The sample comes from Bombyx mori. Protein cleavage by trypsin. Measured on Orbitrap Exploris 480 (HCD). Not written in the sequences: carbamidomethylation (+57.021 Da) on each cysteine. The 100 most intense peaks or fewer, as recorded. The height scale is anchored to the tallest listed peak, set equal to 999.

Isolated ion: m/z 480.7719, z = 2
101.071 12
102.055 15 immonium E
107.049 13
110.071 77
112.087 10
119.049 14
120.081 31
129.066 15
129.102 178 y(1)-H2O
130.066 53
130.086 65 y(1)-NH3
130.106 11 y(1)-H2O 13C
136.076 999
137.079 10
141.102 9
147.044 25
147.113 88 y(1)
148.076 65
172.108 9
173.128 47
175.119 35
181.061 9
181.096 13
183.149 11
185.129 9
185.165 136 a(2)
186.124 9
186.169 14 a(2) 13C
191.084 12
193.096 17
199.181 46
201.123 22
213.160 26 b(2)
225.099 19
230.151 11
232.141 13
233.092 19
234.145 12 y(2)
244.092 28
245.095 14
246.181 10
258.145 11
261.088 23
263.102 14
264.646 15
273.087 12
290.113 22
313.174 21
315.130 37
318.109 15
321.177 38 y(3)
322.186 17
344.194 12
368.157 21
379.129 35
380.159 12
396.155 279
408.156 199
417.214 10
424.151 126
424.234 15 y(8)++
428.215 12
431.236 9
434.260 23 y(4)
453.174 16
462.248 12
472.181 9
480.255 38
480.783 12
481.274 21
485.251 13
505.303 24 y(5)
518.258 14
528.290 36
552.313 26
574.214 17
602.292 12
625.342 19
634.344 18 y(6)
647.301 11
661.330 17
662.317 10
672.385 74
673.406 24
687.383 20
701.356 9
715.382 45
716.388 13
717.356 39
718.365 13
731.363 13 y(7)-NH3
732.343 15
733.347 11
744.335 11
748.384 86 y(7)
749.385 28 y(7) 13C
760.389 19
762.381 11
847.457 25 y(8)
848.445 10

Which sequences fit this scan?
LVNEALSSK, firm, 99%

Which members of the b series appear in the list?
b2.